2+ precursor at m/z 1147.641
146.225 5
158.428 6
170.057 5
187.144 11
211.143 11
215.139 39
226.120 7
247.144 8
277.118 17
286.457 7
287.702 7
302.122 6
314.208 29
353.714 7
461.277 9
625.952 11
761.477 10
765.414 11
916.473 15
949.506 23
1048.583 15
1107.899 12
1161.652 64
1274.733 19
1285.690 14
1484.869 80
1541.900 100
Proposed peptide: TLVFEYGPLILVNAEEFLVK
Estimated probability: 90%
Chemical formula: C111H172N22O30; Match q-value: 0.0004; Neutral mass: 2293.267 Da; Residues whose order the peaks leave open: T1-L2, E5-Y6, P8-L9, N13-K20
Peak identities:
ion	m/z
y8	949.506
y9	1048.583
y10	1161.652
y11	1274.733
y13	1484.869
y14	1541.900
b2	215.139
b3	314.208
b4	461.277
a2	187.144
internal-PL	211.143
internal-VF	247.144
internal-FE	277.118

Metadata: The material is from Arabidopsis thaliana. The digestion used trypsin.